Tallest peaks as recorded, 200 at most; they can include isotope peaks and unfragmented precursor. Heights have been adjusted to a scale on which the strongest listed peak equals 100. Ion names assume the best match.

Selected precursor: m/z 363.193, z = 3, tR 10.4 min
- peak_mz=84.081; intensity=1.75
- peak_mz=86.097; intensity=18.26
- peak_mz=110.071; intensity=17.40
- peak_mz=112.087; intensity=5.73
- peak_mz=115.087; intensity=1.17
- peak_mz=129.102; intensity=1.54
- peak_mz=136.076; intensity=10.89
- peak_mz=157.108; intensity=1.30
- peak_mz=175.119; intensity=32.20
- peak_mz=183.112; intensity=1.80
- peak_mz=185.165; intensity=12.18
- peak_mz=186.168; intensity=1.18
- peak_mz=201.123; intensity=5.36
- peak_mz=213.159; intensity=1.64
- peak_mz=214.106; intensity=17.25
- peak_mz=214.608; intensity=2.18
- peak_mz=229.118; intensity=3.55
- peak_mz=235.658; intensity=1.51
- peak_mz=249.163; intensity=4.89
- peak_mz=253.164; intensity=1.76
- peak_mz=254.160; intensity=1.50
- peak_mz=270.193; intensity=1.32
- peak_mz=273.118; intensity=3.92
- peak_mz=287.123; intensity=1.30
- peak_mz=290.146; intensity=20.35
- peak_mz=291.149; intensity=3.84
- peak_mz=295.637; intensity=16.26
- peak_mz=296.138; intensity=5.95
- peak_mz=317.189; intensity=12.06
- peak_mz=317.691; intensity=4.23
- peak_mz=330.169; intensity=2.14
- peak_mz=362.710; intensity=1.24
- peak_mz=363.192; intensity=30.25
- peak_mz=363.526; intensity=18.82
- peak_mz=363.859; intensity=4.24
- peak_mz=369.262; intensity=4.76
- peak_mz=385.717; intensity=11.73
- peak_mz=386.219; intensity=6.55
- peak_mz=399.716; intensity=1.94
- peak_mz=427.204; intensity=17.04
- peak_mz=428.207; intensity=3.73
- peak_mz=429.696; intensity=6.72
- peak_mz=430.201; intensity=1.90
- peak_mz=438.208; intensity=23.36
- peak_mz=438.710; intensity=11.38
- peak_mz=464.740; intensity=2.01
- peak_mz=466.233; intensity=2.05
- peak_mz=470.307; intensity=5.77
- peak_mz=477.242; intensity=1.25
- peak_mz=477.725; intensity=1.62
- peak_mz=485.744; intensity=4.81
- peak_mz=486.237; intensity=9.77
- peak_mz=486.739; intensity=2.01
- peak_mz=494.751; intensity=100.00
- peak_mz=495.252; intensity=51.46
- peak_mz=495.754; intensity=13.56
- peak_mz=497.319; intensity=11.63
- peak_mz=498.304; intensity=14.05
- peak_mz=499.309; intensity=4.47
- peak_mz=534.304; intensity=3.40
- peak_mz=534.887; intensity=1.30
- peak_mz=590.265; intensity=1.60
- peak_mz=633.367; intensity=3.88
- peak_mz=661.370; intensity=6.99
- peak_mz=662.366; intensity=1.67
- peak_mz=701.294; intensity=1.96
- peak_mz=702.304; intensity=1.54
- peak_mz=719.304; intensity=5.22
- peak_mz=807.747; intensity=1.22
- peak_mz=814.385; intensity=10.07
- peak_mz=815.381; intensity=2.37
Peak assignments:
ion	m/z
imm(L/I)	86.097
imm(H)	110.071
imm(R-NH3)	112.087
imm(Y)	136.076
y_1-H2O	157.108
y_1	175.119
a_2	185.165
a_2 13C	186.168
b_2	213.159
y_3++	214.106
y_3++ 13C	214.608
int(LR)	270.193
y_2-NH3	273.118
y_4-NH3++	287.123
y_2	290.146
y_2 13C	291.149
y_4++	295.637
y_4++ 13C	296.138
y_7+++	330.169
precursor+++	363.192
precursor+++ 13C	363.526
precursor+++ 13C2	363.859
b_3	369.262
b_6++	399.716
y_3	427.204
y_3 13C	428.207
y_6-NH3++	429.696
y_6-NH3++ 13C	430.201
y_6++	438.208
y_6++ 13C	438.710
a_4	470.307
y_7-H2O++	485.744
y_7-NH3++	486.237
y_7-NH3++ 13C	486.739
y_7++	494.751
y_7++ 13C	495.252
y_7++ 13C2	495.754
b_4	498.304
b_4 13C	499.309
y_4	590.265
a_5	633.367
b_5	661.370
y_5-H2O	701.294
y_5-H2O 13C	702.304
y_5	719.304
Ranking:
#1 VLREYHDR (confidence 99%)
Modified residues: none; Chemical formula: C47H74N16O14; Theoretical neutral mass: 1086.5570 Da; Share of listed intensity explained: 84%; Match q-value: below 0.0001; Neutral mass: 1086.557 Da

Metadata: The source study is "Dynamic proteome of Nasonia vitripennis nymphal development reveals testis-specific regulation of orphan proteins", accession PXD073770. The origin of the sample is Nasonia vitripennis. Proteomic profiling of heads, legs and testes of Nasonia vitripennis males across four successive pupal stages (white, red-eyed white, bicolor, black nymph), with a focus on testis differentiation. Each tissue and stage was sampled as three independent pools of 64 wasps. Proteins were cut into peptides with trypsin. Measured on Q Exactive HF.